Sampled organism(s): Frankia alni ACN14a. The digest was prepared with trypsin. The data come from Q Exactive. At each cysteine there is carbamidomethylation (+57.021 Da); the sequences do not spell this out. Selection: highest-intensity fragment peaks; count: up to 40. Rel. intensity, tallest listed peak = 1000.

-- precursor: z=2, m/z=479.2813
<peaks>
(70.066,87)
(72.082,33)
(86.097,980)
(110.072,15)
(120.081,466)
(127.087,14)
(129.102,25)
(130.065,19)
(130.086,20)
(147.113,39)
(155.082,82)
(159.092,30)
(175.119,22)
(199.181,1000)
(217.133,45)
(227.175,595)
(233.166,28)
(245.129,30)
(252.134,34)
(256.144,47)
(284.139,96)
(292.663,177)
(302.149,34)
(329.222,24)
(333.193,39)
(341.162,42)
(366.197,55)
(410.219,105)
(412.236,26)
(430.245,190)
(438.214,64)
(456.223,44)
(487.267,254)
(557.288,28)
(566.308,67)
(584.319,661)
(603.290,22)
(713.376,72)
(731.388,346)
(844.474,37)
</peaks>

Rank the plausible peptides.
{"LLFPGPWK": 0.99}

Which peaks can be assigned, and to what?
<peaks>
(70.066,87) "immonium P"
(72.082,33) "none"
(86.097,980) "immonium L/I"
(110.072,15) "none"
(120.081,466) "immonium F"
(127.087,14) "internal PG-CO"
(129.102,25) "y1-H2O"
(130.065,19) "none"
(130.086,20) "y1-NH3"
(147.113,39) "y1"
(155.082,82) "internal PG"
(159.092,30) "immonium W"
(175.119,22) "none"
(199.181,1000) "a2"
(217.133,45) "internal FP-CO"
(227.175,595) "b2"
(233.166,28) "none"
(245.129,30) "internal FP"
(252.134,34) "internal PGP"
(256.144,47) "internal PW-CO"
(284.139,96) "internal PW"
(292.663,177) "y5(2+)"
(302.149,34) "internal FPG"
(329.222,24) "none"
(333.193,39) "y2"
(341.162,42) "internal GPW"
(366.197,55) "y6(2+)"
(410.219,105) "none"
(412.236,26) "y3-H2O"
(430.245,190) "y3"
(438.214,64) "internal PGPW"
(456.223,44) "none"
(487.267,254) "y4"
(557.288,28) "none"
(566.308,67) "none"
(584.319,661) "y5"
(603.290,22) "none"
(713.376,72) "none"
(731.388,346) "y6"
(844.474,37) "y7"
</peaks>

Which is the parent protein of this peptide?
Pyruvate carboxylase (FRAAL0680, Q0RSV0), residues 1005 to 1012.

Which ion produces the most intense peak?
That's a2 at m/z 199.181, in other words the first 2 residues (LL), charge 1+, minus CO.

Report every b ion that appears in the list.
b2.

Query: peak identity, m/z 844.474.
m/z 844.474 is assigned as y7, that is, the last 7 residues (LFPGPWK), charge 1+.